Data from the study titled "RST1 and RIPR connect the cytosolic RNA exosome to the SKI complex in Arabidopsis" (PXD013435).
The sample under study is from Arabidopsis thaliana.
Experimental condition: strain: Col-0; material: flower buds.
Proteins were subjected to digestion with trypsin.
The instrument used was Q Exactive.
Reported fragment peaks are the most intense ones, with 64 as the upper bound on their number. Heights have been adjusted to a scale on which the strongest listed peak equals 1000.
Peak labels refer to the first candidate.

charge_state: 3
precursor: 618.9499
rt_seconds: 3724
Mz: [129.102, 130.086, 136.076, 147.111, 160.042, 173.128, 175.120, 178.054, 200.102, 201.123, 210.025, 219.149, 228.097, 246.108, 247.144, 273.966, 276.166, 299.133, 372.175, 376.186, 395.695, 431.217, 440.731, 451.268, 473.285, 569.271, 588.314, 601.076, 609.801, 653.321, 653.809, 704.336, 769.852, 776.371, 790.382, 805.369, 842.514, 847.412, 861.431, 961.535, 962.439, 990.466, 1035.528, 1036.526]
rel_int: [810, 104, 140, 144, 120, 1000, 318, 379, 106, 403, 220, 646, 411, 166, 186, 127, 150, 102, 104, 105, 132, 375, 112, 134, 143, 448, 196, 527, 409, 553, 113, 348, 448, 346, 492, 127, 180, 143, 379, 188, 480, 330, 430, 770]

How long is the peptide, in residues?
Residue count: 18.

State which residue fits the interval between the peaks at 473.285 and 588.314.
Measured gap 115.029 versus residue mass 115.027: a match to aspartate (D).

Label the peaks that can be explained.
175.12 [y1], 473.29 [y4], 588.31 [y5], 776.37 [y7], 847.41 [y8], 962.44 [y9], 653.81 [y12²⁺], 704.34 [y13²⁺], 769.85 [y14²⁺], 805.37 [y15²⁺], 246.11 [b3], 228.10 [b3-H2O], 299.13 [b4-H2O]

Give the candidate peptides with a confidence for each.
SGTAMTDTKDAGMDAVQR
Est. probability: 0.99

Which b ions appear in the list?
b3.